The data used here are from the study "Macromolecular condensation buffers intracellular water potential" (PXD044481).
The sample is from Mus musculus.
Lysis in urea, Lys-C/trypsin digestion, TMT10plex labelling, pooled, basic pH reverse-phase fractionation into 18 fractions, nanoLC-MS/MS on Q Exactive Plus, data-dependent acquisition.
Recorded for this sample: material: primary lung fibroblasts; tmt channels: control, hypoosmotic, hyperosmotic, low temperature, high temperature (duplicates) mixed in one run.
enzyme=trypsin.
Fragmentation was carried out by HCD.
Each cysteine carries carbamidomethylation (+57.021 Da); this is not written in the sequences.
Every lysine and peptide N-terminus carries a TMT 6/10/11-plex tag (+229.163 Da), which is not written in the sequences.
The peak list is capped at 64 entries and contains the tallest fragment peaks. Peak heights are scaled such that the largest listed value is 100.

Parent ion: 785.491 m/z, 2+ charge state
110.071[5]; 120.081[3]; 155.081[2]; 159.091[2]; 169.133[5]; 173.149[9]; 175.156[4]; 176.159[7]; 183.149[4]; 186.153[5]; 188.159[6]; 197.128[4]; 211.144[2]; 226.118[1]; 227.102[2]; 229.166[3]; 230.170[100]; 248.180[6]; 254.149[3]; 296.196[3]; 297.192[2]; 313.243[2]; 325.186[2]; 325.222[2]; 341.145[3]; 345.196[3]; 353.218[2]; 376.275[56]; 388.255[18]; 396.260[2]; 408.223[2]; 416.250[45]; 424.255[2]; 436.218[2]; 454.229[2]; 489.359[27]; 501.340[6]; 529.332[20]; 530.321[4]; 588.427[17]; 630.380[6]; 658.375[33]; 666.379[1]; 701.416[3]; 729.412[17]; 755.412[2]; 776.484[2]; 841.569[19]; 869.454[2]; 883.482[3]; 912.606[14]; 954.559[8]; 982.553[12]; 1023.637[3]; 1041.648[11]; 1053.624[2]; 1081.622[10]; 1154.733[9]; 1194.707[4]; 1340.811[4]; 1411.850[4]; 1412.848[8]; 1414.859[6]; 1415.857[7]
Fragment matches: y(1) +K 376.275, y(2) +L 489.359, y(3) +V 588.427, y(6) +GPV 841.569, y(7) +A 912.606, y(8) +E 1041.648, y(9) +I 1154.733, b(1) +W 416.250, b(2) +I 529.332, b(3) +E 658.375, b(4) +A 729.412, b(6) +GP 883.482, b(7) +V 982.553, b(8) +V 1081.622, b(9) +L 1194.707, y(8)-18 1023.637, a(1) 388.255, a(2) 501.340, a(3) 630.380, a(4) 701.416, a(7) 954.559, a(8) 1053.624, precursor-18^2+ 776.484, GP internal 155.081, PV-28 internal 169.133, PV internal 197.128, AGP internal 226.118, GPV internal 254.149, PVV internal 296.196, AGPV internal 325.186, GPVV internal 353.218, Imm-W 159.091, cleaved tag 230.170
Proposed sequence: WIEAGPVVLK
Estimated confidence: 99%
Mods: only the fixed ones | Molecular formula: C70[13C]8H126N14[15N]2O17 | Calculated monoisotopic mass: 1568.9696 Da | Explained intensity: 80% | Bonds covered: 8 of 9 | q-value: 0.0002 | Source protein: Inactive tyrosine-protein kinase 7 (Ptk7, Q8BKG3) | Organism: Mus musculus